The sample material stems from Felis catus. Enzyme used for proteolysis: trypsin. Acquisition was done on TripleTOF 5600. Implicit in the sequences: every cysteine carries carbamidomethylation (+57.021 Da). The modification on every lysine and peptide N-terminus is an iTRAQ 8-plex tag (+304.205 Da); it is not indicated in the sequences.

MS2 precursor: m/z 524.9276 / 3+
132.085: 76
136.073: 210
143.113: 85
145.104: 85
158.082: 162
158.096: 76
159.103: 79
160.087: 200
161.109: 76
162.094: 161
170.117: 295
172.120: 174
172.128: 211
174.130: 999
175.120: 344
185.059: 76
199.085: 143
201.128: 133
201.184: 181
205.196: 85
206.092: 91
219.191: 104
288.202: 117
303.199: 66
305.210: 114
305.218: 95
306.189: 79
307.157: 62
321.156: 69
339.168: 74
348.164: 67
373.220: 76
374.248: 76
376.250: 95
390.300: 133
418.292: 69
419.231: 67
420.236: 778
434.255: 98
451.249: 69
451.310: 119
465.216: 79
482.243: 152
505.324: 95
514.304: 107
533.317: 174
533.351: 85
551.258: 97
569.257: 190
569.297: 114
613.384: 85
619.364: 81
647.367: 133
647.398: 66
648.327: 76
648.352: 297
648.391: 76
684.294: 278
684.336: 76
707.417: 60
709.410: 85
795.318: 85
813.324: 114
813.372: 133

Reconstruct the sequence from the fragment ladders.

Given a precursor m/z of 524.9276 and a charge of 3+, the neutral mass equals 1571.761 Da.

Reading from the C-terminal end, the y series starts at water plus a proton (19.018):
y1 175.120: +156.102 = R
y ion 482.243: +307.123 = residues left unassigned
y ion 569.257: +87.014 = S
y ion 684.294: +115.037 = D
y ion 813.324: +129.030 = E
Gap between the last y ion and the whole peptide (MH+): 759.44 = residues left unassigned

Take a proton (1.007) as the start and read the b series from the N-terminus:
b1 420.236: +419.229 = D with the terminal +304.21
b2 533.317: +113.081 = L/I
b3 647.367: +114.050 = N

From b 647.367, y 813.324 and the neutral mass: 113.08 = L/I

Together the steps give DLNLEDS{307.123}R, with each open stretch written as its mass. L = Leu or Ile.

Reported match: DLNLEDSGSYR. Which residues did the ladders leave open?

GSY accounts for the 307.123 gap (calc. 307.117).
Calculated mass 1571.773 Da; observed 1571.761 Da.

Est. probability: 99%
Annotation: {"b1": 420.236, "y1": 175.120, "y6": 684.294, "imm(Y)": 136.073, "y5": 569.257, "b2": 533.317, "y4": 482.243, "b3": 647.367, "cleaved tag": 305.210, "y7": 813.324, "y5-H2O": 551.258, "a2": 505.324, "y7-H2O": 795.318, "a3": 619.364, "y4-NH3": 465.216, "y2-NH3": 321.156}